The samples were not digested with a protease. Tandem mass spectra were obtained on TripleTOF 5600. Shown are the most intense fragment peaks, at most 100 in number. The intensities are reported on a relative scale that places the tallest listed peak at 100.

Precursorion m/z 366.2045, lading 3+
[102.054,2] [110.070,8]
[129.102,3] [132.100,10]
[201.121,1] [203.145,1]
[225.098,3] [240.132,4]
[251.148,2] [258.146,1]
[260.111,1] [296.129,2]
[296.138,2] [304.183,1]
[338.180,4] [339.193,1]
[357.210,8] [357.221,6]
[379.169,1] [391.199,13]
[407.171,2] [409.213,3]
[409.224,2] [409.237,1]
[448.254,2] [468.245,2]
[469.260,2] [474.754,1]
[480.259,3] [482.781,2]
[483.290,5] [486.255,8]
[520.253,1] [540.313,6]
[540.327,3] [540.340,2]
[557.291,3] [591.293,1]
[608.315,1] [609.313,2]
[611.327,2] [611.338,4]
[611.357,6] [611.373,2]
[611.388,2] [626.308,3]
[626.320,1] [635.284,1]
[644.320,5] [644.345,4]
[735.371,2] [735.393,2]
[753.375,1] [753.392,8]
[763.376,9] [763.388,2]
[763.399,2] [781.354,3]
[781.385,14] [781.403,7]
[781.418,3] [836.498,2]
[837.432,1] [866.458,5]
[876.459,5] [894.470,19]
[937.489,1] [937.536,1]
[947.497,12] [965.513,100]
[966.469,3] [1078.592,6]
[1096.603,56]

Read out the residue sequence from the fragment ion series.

At charge 3+, a precursor m/z of 366.2045 gives a neutral mass of 1095.592 Da.

Take water plus a proton (19.018) as the start and read the y series from the C-terminus:
y1 132.100: +113.082 = L/I
y2 203.145: +71.045 = A
y(n) 540.313: +337.168 = an unread stretch
y(n) 611.357: +71.044 = A
MH+ minus the last y ion: 485.24 = an unread stretch

The b series is read from the N-terminus and starts from a proton (1.007):
b2 258.146: +257.139 = a gap (could be E + K, or R + T, in either order)
b3 357.210: +99.064 = V
b4 486.255: +129.045 = E
b5 557.291: +71.036 = A
b6 644.320: +87.029 = S
b7 781.385: +137.065 = H
b8 894.470: +113.085 = L/I
b9 965.513: +71.043 = A
From the final b ion to the full peptide (MH+, water subtracted): 113.08 = L/I

These singly charged ions give only part of the sequence: [gap 257.139]VEASHLAL. Leu and Ile weigh the same, so both are written L.

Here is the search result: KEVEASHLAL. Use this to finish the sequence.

- KE: calculated 257.138, observed 257.139
The peptide's calculated mass is 1095.592 Da.

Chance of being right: 99%
Annotated peaks: 965.513 [b9], 1096.603 [p], 894.470 [b8], 781.385 [b7], 391.199 [b7++], 947.497 [b9-H2O], 132.100 [y1], 763.376 [b7-H2O], 486.255 [b4], 753.392 [a7], 110.070 [immonium H], 357.210 [b3], 611.357 [y6], 540.313 [y5], 644.320 [b6], 876.459 [b8-H2O], 240.132 [b2-H2O], 338.180 [SHL internal], 557.291 [b5], 225.098 [SH internal], 296.138 [ASH internal], 468.245 [b4-H2O], 102.054 [immonium E], 251.148 [HL internal], 409.224 [ASHL internal], 339.193 [b3-H2O], 626.320 [b6-H2O], 474.754 [b9-NH3++], 258.146 [b2], 203.145 [y2]